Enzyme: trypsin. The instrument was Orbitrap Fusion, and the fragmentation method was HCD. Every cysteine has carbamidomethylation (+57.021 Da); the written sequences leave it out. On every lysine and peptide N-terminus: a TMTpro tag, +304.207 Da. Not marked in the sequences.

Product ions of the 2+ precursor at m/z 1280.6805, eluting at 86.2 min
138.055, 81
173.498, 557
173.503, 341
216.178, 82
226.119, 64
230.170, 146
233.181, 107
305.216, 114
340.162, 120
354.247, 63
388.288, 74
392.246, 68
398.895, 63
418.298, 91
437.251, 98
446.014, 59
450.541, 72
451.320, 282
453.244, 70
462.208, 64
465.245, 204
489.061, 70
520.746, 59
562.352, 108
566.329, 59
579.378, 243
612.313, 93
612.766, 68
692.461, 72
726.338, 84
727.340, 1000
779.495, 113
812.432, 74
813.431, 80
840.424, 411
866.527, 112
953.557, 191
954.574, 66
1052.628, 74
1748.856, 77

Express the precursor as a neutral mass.
The expression (m/z − 1.00728) × 2 evaluates to 2559.346 Da.

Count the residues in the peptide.
The peptide has 17 residues.

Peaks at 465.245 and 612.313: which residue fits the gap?
The spacing of 147.068 matches phenylalanine (F), whose residue mass is 147.068.

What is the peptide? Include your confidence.
CFDLPQNLSEVSSSLQK, 99%

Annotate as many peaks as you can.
{"451.320": "y1", "579.378": "y2", "692.461": "y3", "779.495": "y4", "866.527": "y5", "953.557": "y6", "1052.628": "y7", "465.245": "b1", "612.313": "b2", "727.340": "b3", "840.424": "b4", "562.352": "y2-NH3", "437.251": "a1", "812.432": "a4", "226.119": "internal-PQ", "340.162": "internal-PQN", "453.244": "internal-LPQN", "305.216": "tag ion"}

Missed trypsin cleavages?
No, none.

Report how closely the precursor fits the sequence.
From the calculated m/z, 1280.6823, an error of -1.4 ppm follows.

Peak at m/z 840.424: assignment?
The annotation at m/z 840.424 is b4, which stands for the first 4 residues (CFDL), charge 1+.

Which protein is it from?
Spectrin repeat containing nuclear envelope protein 1 (Syne1, A0ABK0LEP2), residues 3078 to 3094.